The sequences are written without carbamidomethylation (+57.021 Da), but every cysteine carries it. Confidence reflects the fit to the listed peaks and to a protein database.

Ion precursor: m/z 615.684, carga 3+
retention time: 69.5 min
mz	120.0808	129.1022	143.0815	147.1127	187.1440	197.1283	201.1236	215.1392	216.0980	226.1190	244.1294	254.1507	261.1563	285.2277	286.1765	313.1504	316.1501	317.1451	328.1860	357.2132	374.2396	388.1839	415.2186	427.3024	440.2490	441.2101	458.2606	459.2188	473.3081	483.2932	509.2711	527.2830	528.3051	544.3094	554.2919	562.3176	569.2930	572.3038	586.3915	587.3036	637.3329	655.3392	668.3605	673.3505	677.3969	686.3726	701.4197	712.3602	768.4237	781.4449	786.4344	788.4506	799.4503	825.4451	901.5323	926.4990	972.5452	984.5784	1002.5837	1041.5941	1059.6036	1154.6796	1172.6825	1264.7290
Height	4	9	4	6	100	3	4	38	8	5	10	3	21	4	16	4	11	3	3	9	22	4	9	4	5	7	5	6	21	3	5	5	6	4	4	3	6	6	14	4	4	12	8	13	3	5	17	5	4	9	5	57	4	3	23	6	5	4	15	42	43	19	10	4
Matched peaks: {"147.1127": "y1+", "261.1563": "y2+", "374.2396": "y3+", "473.3081": "y4+", "586.3915": "y5+", "701.4197": "y6+", "788.4506": "y7+", "901.5323": "y8+", "1002.5837": "y9+", "1059.6036": "y10+", "1172.6825": "y11+", "215.1392": "b2+", "286.1765": "b3+", "357.2132": "b4+", "458.2606": "b5+", "673.3505": "b7+", "786.4344": "b8+", "129.1022": "y1-H2O+", "244.1294": "y2-NH3+", "984.5784": "y9-H2O+", "1041.5941": "y10-H2O+", "1154.6796": "y11-H2O+", "197.1283": "b2-H2O+", "440.2490": "b5-H2O+", "527.2830": "b6-H2O+", "655.3392": "b7-H2O+", "768.4237": "b8-H2O+", "825.4451": "b9-H2O+", "926.4990": "b10-H2O+", "187.1440": "a2+", "143.0815": "internal-AA", "201.1236": "internal-LS", "216.0980": "internal-SQ", "316.1501": "internal-LSD", "317.1451": "internal-TSQ", "328.1860": "internal-DIV", "388.1839": "internal-ATSQ", "415.2186": "internal-SDIV"}
Ranked matches: {"TLAATSQIGTLSDIVLNK": "99%"}
PTMs: none; Formula: C80H141N21O28; Calculated monoisotopic mass: 1844.0255 Da; Explained intensity: 83%; Backbone bonds with an ion: 15 of 17; Neutral mass: 1844.030 Da; Peptide ends: one end was not made by the enzyme

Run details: Enzyme: trypsin. Acquisition instrument: Orbitrap Exploris 480.